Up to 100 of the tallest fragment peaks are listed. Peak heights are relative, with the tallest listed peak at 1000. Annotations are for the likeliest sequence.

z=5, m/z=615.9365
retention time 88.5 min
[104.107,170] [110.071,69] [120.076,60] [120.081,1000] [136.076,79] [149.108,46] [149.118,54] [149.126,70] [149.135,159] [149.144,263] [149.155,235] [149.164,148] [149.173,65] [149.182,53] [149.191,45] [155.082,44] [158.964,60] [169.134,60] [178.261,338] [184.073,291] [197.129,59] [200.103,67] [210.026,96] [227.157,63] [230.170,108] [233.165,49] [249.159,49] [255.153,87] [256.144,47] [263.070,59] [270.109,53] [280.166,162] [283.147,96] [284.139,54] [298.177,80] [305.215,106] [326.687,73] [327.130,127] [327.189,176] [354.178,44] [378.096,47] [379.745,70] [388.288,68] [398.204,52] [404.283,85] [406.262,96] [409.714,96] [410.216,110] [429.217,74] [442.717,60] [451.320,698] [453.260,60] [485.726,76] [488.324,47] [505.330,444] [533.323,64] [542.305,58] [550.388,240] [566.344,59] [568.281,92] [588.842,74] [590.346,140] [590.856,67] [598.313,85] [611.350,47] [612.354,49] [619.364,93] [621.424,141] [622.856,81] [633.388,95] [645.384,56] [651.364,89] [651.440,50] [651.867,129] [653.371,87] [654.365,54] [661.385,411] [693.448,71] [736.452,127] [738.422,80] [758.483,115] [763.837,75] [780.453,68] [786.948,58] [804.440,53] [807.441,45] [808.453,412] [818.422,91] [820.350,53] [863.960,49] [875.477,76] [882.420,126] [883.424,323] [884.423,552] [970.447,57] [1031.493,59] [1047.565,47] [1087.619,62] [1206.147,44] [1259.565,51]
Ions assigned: y1 (451.320), y2 (550.388), y3 (621.424), y4 (758.483), y4++ (379.745), y5++ (453.260), y8++ (622.856), y9++ (651.364), y14++ (863.960), b1 (404.283), b2 (533.323), b3 (590.346), b4 (661.385), b5 (808.453), y8-CH4SO++ (590.856), y9-CH4SO++ (619.364), b8-H2O (1087.619), a2 (505.330), a4 (633.388), a5 (780.453), int(PGD) (270.109), int(PVT-H2O) (280.166), int(PVT) (298.177), int(PGDG) (327.130), int(PVTM) (429.217), imm. H (110.071), imm. F (120.081), whole tag (305.215), y9++ 13C (651.867)
Putative peptide: (tmtpro)-VEGAFPVTMLPGDGVGPELM(ox)HAVK(tmtpro) - 99%
Modifications: a TMTpro tag on the N-terminus, oxidation on M20 and a TMTpro tag on K24 | Formula: C126[13C]14H225N29[15N]4O39S2 | Precursor error: +1.0 ppm | Neutral mass: 3074.646 Da | Stretches of unproven order: P6-L10, P11-V15, P17-L19

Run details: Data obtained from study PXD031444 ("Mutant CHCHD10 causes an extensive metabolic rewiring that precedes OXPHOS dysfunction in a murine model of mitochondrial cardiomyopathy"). Sample: Mus musculus. Sample details: material: heart. Proteins were subjected to digestion with trypsin. The instrument in this experiment was Orbitrap Fusion Lumos; ions were fragmented by HCD.